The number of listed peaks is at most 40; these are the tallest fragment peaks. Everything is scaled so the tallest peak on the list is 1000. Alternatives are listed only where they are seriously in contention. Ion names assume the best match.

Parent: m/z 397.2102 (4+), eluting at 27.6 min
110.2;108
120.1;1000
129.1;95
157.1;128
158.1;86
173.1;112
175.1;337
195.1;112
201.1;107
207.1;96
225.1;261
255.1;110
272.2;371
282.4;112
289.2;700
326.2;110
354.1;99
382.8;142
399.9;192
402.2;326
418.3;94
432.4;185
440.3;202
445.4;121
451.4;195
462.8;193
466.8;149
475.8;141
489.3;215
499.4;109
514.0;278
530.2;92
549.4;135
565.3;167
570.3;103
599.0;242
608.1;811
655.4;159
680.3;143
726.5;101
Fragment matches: y1+ +R at 175.1 | y2+ +N at 289.2 | y3+ +L at 402.2 | y4+ +S at 489.3 | y9++ at 530.2 | y11++ +GV at 608.1 | b7++ at 399.9 | b9++ +VE at 514.0 | b10++ +A at 549.4 | y1-H2O+ at 157.1 | y2-NH3+ at 272.2 | b3-H2O+ at 354.1 | a2+ at 207.1 | imm H at 110.2 | imm F at 120.1
Ranking:
#1 FSHGVNRVEASLNR | 99%
Modifications: none; Formula: C67H108N24O21; Mass error: -0.2 ppm; Matched intensity: 58%; Bond coverage: 8 of 13; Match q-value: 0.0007; Observed mass: 1584.812 Da; Stretches of unproven order: F1-H3, G4-V5, N6-R7, V8-E9

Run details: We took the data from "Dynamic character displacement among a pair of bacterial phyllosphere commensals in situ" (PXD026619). The study covers Rhizobium sp. Leaf68 and Sphingomonas sp. Leaf257. Protease for the digest: trypsin. Which instrument and fragmentation? Orbitrap Fusion and HCD. Low-resolution MS/MS; allow 0.5 m/z on fragment masses.